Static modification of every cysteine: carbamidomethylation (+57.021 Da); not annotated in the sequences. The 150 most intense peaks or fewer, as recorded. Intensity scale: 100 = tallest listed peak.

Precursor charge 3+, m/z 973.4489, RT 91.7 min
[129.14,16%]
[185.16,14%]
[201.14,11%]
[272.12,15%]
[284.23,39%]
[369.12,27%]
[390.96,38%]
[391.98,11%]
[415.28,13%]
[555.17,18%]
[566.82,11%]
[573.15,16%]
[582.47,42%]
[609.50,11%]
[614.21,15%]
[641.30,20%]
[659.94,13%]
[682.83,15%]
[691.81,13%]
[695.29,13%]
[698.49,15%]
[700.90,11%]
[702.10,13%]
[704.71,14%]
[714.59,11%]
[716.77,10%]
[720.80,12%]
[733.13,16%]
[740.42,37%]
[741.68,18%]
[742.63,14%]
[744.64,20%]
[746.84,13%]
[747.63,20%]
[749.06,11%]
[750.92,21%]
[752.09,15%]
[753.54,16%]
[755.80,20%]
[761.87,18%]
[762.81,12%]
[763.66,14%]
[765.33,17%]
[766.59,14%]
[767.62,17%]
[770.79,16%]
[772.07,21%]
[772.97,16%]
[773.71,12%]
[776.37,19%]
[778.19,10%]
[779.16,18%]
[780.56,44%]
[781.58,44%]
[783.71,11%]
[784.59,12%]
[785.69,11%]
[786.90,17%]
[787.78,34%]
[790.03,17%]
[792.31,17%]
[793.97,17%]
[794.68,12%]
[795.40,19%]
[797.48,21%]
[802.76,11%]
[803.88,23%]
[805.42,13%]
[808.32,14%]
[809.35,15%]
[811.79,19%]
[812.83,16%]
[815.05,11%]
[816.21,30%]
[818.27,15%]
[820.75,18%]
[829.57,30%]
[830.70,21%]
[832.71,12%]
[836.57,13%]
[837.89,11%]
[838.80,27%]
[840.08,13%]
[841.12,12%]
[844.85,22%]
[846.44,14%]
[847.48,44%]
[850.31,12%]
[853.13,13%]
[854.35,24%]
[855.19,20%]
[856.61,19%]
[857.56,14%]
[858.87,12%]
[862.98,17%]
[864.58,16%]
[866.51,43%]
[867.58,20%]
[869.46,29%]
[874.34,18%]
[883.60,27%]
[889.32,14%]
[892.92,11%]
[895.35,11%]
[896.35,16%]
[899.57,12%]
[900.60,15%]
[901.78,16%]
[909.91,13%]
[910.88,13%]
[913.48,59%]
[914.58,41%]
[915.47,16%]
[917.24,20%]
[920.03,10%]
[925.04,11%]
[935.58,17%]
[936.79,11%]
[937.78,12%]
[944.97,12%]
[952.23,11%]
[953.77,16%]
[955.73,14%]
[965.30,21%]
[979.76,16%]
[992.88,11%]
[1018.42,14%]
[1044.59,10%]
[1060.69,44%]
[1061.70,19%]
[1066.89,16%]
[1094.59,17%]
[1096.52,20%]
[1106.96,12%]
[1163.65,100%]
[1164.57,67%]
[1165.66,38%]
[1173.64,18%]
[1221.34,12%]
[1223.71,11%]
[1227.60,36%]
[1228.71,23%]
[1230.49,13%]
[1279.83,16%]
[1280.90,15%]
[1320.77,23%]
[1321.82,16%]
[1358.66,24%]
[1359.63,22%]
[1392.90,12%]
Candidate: AEPAGSAVPAQSRPCVDCHAFEFMQR 70%
Neutral mass: 2917.325 Da
Interpreted peaks:
b2+	201.14
b4+	369.12
b15++	740.42
b16++	790.03
b17++	847.48

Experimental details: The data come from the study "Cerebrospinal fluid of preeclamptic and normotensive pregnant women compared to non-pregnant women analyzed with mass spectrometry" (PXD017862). The specimen is from Homo sapiens. Experimental condition: material: cerebrospinal fluid. The digesting enzyme was trypsin. The data come from Orbitrap Fusion Lumos. The fragment scans are low resolution (about ±0.5 m/z).